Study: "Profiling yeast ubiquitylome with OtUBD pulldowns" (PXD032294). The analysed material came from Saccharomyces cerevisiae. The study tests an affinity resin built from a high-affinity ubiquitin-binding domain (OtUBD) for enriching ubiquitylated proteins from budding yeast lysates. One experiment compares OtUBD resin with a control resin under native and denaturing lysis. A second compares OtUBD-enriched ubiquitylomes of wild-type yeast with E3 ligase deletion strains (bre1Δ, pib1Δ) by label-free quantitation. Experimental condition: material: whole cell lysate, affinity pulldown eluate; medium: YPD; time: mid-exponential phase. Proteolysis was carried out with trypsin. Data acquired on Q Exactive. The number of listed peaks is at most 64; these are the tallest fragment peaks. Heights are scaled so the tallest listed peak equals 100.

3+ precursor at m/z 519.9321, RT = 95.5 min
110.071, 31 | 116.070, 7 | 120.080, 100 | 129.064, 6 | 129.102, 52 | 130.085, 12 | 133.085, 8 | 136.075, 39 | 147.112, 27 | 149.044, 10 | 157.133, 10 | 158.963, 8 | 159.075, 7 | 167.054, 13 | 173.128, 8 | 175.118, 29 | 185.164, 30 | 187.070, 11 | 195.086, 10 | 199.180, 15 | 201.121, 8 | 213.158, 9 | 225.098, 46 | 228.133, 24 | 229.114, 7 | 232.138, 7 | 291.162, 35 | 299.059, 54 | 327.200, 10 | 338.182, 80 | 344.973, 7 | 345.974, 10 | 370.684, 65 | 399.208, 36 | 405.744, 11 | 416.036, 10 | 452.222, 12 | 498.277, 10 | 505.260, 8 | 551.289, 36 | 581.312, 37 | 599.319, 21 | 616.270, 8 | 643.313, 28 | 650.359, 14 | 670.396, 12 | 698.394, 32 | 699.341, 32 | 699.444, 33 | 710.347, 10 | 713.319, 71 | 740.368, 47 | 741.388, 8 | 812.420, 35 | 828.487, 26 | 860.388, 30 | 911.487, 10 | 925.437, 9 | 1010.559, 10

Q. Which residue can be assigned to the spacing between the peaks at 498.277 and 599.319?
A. The gap is 101.042, which matches threonine (T), residue mass 101.048.

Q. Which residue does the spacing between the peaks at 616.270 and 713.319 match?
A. Here the gap is 97.049, a match for proline (P) with its residue mass of 97.053.

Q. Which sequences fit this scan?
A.
#1 RGANVTVFPYDYR - 99%

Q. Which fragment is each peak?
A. immonium F 120.080 | immonium Y 136.075 | y1 175.118 | b6-H2O++ 291.162 | y2 338.182 | b4 399.208 | b5 498.277 | b6-H2O 581.312 | b6 599.319 | y4 616.270 | a7 670.396 | b7 698.394 | y5 713.319 | y6 860.388

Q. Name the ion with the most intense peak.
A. mz=120.080; ion=immonium F; description=the immonium ion of phenylalanine

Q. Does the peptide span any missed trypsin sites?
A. 1 left uncut: after R1.

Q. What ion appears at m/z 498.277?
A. m/z 498.277 is identified as b5, representing the first 5 residues (RGANV), charge 1+.